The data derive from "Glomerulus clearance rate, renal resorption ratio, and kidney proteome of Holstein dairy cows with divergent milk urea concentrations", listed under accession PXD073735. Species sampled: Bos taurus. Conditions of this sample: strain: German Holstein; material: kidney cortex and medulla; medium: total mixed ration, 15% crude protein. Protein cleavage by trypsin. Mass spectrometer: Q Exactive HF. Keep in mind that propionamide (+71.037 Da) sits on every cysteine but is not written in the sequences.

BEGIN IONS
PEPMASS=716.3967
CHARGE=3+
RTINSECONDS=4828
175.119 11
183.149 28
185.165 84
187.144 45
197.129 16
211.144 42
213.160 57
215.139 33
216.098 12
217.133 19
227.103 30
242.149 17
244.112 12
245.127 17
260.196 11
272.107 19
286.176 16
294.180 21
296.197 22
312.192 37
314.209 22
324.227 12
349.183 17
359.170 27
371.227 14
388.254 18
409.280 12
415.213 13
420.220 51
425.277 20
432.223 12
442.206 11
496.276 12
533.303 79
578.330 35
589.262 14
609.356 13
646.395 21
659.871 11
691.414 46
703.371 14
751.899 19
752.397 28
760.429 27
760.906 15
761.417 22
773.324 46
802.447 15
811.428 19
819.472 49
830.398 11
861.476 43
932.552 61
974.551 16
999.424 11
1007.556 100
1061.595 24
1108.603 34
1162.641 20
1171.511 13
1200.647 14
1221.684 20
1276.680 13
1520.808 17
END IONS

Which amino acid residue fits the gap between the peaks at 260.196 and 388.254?
Spacing 128.058 -> glutamine (Q), residue mass 128.059.

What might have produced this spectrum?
{"IVTIAEPFNTELQLW[+3.9949]QIK": 0.90}

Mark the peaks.
y2 at 260.20; y3 at 388.25; y4 at 578.33; y5 at 691.41; y6 at 819.47; y7 at 932.55; y8 at 1061.60; y9 at 1162.64; y10 at 1276.68; y12 at 1520.81; y12²⁺ at 760.91; b2 at 213.16; b3 at 314.21; y3-NH3 at 371.23; y6-NH3 at 802.45; y11-H2O²⁺ at 703.37; y12-H2O²⁺ at 751.90; y12-NH3²⁺ at 752.40; b3-H2O at 296.20; b4-H2O at 409.28; b6-H2O at 609.36; a2 at 185.17; TIA internal at 286.18; PFN internal at 359.17; QLW[+3.9949] internal at 432.22; PFNTE internal at 589.26

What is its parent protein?
Glutamyl aminopeptidase (ENPEP, Q32LQ0), residues 893 to 910.